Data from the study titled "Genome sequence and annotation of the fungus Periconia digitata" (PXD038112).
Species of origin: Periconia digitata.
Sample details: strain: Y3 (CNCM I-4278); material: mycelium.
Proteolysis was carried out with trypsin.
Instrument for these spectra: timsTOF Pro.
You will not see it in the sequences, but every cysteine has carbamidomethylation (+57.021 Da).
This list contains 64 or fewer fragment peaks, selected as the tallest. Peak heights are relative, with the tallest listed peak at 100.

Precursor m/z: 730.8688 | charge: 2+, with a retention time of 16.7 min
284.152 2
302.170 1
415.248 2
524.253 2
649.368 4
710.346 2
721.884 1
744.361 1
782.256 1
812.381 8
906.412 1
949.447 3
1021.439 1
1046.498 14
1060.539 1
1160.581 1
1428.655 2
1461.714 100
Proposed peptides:
  TSLLPHPQADEPR, probability 0.90
Mods: none | Elemental formula: C63H101N19O21 | Intensity explained: 21% | Protein: Vacuolar calcium ion transporter (PDIGIT_LOCUS3799, A0A9W4XG88) | Residues: 41-53 | Taxon: Periconia digitata | Measured neutral mass: 1459.723 Da | Order not fixed by the main ion series: T1-L3, P7-D10, E11-R13
Peak assignments:
302.17 → b3
649.37 → b6
812.38 → y7
949.45 → y8
1046.50 → y9
1060.54 → b10